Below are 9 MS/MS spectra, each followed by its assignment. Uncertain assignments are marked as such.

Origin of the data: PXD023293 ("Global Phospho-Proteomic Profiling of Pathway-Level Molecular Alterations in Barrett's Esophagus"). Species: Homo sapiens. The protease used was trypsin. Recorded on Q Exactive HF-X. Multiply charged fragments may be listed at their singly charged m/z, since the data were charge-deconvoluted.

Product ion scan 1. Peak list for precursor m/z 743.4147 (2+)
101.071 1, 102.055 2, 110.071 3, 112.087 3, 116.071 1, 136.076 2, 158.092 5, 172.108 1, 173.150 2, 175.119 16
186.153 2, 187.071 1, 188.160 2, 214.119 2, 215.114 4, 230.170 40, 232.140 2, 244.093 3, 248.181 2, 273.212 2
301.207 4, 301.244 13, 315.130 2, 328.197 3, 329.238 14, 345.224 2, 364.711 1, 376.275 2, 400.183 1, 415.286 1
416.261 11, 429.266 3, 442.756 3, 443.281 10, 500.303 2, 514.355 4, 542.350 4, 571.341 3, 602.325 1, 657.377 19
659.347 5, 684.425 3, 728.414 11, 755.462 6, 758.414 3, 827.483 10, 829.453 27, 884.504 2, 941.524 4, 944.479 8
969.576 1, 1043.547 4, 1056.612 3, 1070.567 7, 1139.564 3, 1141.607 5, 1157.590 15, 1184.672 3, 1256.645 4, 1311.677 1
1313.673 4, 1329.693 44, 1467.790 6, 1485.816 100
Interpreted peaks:
102.055 imm E
112.087 imm R-NH3
158.092 y1-NH3
175.119 y1
187.071 internal-DA
214.119 internal-NV
215.114 y2-NH3
230.170 whole tag
232.140 y2
244.093 internal-GGE
301.244 a1
315.130 internal-GGEA
328.197 y3-NH3
329.238 b1
345.224 y3
400.183 internal-NVDA
415.286 a2
416.261 y4
443.281 b2
514.355 a3
542.350 b3
602.325 y6
657.377 b4
659.347 y7
728.414 b5
758.414 y8
827.483 b6
829.453 y9
884.504 b7
941.524 b8
944.479 y10
1043.547 y11
1070.567 b9
1141.607 b10
1157.590 y12
1485.816 parent
Likeliest peptide: (tmt)-VNVDAVGGEALGR (99%)
Chemical formula: C60[13C]4H109N18[15N]O21; Matched intensity: 76%; Bonds covered: 12 of 12; Protein: Hemoglobin subunit delta (HBD, P02042); Position in protein: 19-31; Measured neutral mass: 1484.815 Da

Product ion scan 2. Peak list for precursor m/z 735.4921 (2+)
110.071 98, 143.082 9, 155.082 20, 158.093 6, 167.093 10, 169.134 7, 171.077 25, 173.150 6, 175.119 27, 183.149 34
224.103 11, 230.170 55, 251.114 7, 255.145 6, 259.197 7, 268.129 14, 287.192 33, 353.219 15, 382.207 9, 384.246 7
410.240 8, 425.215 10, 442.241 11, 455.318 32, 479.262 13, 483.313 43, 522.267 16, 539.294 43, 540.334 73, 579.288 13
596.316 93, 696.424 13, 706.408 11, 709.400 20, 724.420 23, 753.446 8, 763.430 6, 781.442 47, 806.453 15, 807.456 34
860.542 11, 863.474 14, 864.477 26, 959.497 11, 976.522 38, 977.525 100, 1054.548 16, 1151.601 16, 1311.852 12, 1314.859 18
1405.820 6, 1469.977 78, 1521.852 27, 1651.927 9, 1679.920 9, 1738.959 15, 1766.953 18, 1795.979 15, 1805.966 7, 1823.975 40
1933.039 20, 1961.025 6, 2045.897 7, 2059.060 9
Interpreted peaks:
110.071 imm H
230.170 whole tag
753.446 y5-NH3
1469.977 parent
Likeliest peptide: (tmt)-K(tmt)LLSHGK(tmt) (60%)
Measured neutral mass: 1468.970 Da

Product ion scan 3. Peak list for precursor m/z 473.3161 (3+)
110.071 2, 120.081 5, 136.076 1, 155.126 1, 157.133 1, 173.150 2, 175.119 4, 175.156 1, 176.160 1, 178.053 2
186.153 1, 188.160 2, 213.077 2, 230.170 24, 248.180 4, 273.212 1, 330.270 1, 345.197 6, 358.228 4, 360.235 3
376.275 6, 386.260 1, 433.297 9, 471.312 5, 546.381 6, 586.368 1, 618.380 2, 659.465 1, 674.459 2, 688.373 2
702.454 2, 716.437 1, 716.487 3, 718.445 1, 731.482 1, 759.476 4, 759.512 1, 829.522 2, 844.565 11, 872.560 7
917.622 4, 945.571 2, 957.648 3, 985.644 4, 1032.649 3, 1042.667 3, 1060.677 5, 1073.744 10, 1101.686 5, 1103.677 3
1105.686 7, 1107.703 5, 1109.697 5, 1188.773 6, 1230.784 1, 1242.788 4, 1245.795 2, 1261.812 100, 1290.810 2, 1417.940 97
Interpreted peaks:
230.170 whole tag
345.197 b1
376.275 y1
433.297 y2
546.381 y3
659.465 y4
674.459 a2
702.454 b2
716.487 y5
731.482 a3
759.476 b3
844.565 a4
872.560 b4
957.648 a5
985.644 b5
1042.667 b6
1073.744 y6
1417.940 parent
Likeliest peptide: (tmt)-DK(tmt)GLLGK(tmt) (99%)
Chemical formula: C56[13C]12H119N12[15N]3O16; Matched intensity: 49%; Bonds covered: 6 of 6; Protein: Extended synaptotagmin-2 (ESYT2, A0FGR8); Position in protein: 884-890; Measured neutral mass: 1416.926 Da

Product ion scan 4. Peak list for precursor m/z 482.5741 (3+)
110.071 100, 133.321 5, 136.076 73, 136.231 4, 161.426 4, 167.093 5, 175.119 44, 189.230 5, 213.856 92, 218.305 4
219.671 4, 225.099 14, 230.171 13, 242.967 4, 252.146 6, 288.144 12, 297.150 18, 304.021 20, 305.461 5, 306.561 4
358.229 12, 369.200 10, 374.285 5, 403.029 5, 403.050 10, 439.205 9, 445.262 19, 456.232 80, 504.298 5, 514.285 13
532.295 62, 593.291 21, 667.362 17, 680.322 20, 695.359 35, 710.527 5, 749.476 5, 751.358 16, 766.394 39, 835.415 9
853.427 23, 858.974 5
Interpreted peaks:
110.071 imm H
136.076 imm Y
175.119 y1
225.099 internal-SH
230.171 whole tag
288.144 y5-H2O^2
297.150 y5^2
358.229 b1
369.200 y3
439.205 y4-NH3
445.262 b2
456.232 y4
504.298 a3
514.285 b3-H2O
532.295 b3
593.291 y5
667.362 a4
680.322 y6
695.359 b4
751.358 y7
766.394 b5
835.415 b6-H2O
853.427 b6
Likeliest peptide: (tmt)-QSSYASHSGHR (99%)
Chemical formula: C57[13C]4H93N20[15N]O20; Matched intensity: 77%; Bonds covered: 9 of 10; Protein: Ubiquitin carboxyl-terminal hydrolase 54 (USP54, Q70EL1); Position in protein: 1644-1654; Measured neutral mass: 1444.700 Da

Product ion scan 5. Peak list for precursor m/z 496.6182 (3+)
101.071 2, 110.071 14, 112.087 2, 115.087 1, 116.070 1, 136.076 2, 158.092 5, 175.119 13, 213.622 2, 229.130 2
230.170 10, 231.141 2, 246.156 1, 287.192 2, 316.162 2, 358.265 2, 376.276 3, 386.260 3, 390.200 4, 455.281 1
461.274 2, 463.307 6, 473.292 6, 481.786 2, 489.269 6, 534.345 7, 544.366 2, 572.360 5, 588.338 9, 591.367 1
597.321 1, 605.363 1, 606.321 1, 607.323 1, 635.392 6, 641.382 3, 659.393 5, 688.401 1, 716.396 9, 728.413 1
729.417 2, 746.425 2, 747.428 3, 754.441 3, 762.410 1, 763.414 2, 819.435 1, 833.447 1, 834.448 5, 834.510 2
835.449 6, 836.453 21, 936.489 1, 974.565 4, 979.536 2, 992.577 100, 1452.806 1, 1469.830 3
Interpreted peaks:
101.071 imm Q
110.071 imm H
230.170 whole tag
358.265 y1-H2O
376.276 y1
390.200 b1
461.274 a2
463.307 y2
489.269 b2
534.345 y3
588.338 b3
635.392 y4
688.401 a4
716.396 b4
754.441 y5-H2O
835.449 b5-H2O
936.489 b6-H2O
Likeliest peptide: (tmt)-C(cam)VVQHTASK(tmt) (99%)
Chemical formula: C58[13C]8H112N16[15N]2O18S; Matched intensity: 30%; Bonds covered: 8 of 8; Measured neutral mass: 1486.833 Da

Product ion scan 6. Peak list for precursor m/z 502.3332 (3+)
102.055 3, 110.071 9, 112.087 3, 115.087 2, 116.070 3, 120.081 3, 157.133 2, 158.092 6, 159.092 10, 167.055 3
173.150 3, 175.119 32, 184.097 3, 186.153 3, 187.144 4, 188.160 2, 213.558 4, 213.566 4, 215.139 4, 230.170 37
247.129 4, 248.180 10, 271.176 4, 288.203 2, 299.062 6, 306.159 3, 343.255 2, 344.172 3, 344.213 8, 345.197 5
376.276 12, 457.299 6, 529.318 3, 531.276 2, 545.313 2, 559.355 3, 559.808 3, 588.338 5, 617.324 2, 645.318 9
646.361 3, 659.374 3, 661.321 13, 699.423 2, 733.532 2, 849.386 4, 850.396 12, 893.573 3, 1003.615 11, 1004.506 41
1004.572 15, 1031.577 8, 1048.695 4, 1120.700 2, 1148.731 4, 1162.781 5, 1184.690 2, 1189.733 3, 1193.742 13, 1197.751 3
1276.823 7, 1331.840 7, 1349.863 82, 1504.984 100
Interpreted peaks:
230.170 whole tag
344.213 b1
376.276 y1
457.299 b2
588.338 b3
659.374 b4
733.532 y2
1048.695 y5
1504.984 parent
Likeliest peptide: (tmt)-NLMALK(tmt)K(tmt) (90%)
Chemical formula: C60[13C]12H128N13[15N]3O15S; Matched intensity: 31%; Bonds covered: 6 of 6; Protein: Palmitoyl-protein thioesterase 1 (PPT1, P50897); Position in protein: 218-224; Measured neutral mass: 1503.978 Da

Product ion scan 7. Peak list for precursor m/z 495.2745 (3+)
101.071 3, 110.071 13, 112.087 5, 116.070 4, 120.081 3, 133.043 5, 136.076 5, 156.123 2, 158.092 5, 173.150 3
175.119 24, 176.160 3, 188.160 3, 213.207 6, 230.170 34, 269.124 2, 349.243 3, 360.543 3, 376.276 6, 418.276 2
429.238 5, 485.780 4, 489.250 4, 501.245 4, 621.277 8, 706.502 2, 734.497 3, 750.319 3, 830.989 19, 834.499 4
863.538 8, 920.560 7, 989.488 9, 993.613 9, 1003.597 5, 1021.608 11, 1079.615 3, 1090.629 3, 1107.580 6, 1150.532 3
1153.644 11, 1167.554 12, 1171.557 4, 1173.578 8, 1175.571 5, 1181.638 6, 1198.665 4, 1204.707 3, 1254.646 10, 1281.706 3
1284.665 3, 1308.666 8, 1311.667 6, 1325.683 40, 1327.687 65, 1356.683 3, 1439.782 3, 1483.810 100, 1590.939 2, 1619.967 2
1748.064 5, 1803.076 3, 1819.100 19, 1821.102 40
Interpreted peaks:
101.071 imm Q
112.087 imm R-NH3
120.081 imm F
133.043 imm C(cam)
158.092 y1-NH3
175.119 y1
230.170 whole tag
349.243 a1
621.277 y5
706.502 a2
734.497 b2
750.319 y6
863.538 b3
920.560 b4
993.613 a5
1003.597 b5-H2O
1021.608 b5
1107.580 y7
1153.644 a6
1181.638 b6
1483.810 parent
Likeliest peptide: (tmt)-FK(tmt)EGTC(cam)QR (99%)
Chemical formula: C58[13C]8H108N16[15N]2O18S; Matched intensity: 42%; Bonds covered: 7 of 7; Protein: tRNA (guanine(26)-N(2))-dimethyltransferase (TRMT1, Q9NXH9); Position in protein: 609-616; Measured neutral mass: 1482.802 Da

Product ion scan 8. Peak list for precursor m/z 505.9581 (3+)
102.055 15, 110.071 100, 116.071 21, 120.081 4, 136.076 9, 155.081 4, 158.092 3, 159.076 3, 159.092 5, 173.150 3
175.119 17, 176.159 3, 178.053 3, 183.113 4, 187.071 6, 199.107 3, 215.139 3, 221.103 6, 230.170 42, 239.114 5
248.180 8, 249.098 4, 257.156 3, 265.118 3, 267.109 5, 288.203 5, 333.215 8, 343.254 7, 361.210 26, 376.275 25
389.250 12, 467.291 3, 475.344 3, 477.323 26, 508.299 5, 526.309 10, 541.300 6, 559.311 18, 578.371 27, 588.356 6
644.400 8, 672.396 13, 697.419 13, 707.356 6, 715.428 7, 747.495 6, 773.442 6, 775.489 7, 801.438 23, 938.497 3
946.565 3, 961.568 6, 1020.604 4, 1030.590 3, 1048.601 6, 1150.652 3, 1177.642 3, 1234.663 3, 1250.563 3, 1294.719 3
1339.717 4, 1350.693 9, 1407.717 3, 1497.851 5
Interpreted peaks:
102.055 imm E
110.071 imm H
199.107 internal-PT
215.139 internal-TL
221.103 internal-HT-H2O
230.170 whole tag
239.114 internal-HT
249.098 internal-EH-H2O
267.109 internal-EH
333.215 a1
361.210 b1
376.275 y1
477.323 y2
541.300 b3-H2O
559.311 b3
578.371 y3
644.400 a4
672.396 b4
697.419 y4-H2O
715.428 y4
773.442 a5
801.438 b5
938.497 b6
Likeliest peptide: (tmt)-MPTLEHTTK(tmt) (99%)
Chemical formula: C61[13C]8H116N14[15N]2O19S; Matched intensity: 63%; Bonds covered: 7 of 8; Protein: Protein FAM83B (FAM83B, Q5T0W9); Position in protein: 481-489; Measured neutral mass: 1514.852 Da

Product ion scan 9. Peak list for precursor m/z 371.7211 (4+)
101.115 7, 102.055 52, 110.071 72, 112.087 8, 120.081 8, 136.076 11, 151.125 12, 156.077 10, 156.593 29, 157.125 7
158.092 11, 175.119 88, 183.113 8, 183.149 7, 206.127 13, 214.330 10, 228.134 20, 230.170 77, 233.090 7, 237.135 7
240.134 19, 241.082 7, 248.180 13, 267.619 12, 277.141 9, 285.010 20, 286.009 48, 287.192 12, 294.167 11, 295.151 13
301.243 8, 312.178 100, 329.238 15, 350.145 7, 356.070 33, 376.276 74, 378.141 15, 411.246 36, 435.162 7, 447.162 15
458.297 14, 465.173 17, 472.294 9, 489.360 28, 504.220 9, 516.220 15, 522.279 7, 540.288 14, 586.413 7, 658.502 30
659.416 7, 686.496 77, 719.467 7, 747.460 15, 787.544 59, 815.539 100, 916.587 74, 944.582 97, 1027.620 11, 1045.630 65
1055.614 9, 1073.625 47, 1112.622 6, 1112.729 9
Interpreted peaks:
102.055 imm E
110.071 imm H
112.087 imm R-NH3
156.593 y2^2
158.092 y1-NH3
175.119 y1
206.127 y3^2
230.170 whole tag
237.135 internal-VH
294.167 y2-H2O
295.151 y2-NH3
301.243 a1
312.178 y2
329.238 b1
411.246 y3
522.279 y4-H2O
540.288 y4
658.502 a2
686.496 b2
787.544 a3
815.539 b3
916.587 a4
944.582 b4
1045.630 a5
1055.614 b5-H2O
1073.625 b5
Likeliest peptide: (tmt)-VK(tmt)EEEVHR (99%)
Chemical formula: C59[13C]8H112N16[15N]2O19; Matched intensity: 67%; Bonds covered: 7 of 7; Protein: Golgin subfamily B member 1 (GOLGB1, Q14789); Position in protein: 2636-2643; Measured neutral mass: 1482.855 Da